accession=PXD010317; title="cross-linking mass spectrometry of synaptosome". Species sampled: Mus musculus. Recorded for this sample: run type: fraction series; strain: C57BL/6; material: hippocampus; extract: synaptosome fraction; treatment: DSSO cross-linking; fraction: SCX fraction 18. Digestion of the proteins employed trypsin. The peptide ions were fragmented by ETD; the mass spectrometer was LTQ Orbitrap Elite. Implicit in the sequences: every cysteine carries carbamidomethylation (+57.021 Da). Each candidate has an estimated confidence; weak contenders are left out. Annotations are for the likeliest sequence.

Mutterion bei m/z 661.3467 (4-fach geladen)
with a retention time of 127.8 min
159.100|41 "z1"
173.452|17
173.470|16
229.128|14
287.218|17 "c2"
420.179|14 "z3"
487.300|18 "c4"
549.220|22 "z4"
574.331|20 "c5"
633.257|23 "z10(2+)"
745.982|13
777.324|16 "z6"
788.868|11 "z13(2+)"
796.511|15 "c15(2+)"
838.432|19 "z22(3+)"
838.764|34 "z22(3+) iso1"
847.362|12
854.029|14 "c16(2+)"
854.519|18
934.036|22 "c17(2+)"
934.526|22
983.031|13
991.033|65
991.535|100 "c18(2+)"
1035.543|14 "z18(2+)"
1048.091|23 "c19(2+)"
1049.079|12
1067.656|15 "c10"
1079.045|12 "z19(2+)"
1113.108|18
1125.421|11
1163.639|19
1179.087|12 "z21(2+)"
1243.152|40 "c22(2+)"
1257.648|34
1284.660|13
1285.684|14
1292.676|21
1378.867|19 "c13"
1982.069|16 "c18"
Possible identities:
  LREASIPLGILVVRGDCDLETCR | 99%
Bond coverage: 13 of 22; Organism: Mus musculus